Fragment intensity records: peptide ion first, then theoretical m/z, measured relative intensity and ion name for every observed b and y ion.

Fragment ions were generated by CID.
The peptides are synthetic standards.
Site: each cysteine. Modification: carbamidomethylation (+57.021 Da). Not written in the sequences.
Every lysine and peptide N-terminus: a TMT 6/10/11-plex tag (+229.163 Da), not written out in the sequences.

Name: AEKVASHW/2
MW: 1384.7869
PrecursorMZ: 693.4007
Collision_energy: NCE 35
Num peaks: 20
205.097 1 y1
301.207 4 b1
342.156 12 y2
429.188 10 y3
430.250 14 b2
443.792 8 b4^2+
478.779 2 y6^2+
479.310 25 b5^2+
500.225 9 y4
522.826 38 b6^2+
543.301 4 y7^2+
591.356 100 b7^2+
599.294 11 y5
787.508 7 b3
886.576 16 b4
956.552 13 y6
957.613 27 b5
1044.645 24 b6
1085.594 6 y7
1181.704 1 b7

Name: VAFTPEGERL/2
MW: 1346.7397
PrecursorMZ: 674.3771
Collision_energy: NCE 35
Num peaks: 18
288.203 20 y2
302.158 5 y5^2+
329.239 48 b1
350.685 1 y6^2+
400.276 37 b2
401.209 9 y7^2+
474.267 100 y4
547.344 39 b3
603.310 2 y5
608.830 78 b9^2+
648.392 84 b4
700.362 35 y6
801.410 23 y7
874.487 93 b6
931.509 9 b7
948.479 33 y8
1019.516 87 y9
1060.551 35 b8

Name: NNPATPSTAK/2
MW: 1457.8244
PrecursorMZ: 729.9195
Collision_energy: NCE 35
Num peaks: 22
344.213 30 b1
366.726 2 y5^2+
376.276 56 y1
417.250 4 y6^2+
447.313 18 y2
452.769 10 y7^2+
458.256 74 b2
501.295 3 y8^2+
548.361 15 y3
555.309 13 b3
558.317 12 y9^2+
626.346 49 b4
635.393 18 y4
732.445 14 y5
824.446 2 b6
833.493 35 y6
904.530 11 y7
911.478 10 b7
1001.583 100 y8
1012.526 7 b8
1083.563 14 b9
1115.626 19 y9

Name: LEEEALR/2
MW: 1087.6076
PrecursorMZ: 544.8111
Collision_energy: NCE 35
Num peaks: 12
175.119 35 y1
288.203 5 y2
343.254 22 b1
359.240 69 y3
472.297 47 b2
488.283 50 y4
601.339 60 b3
617.325 28 y5
730.382 100 b4
746.368 29 y6
801.419 92 b5
914.503 72 b6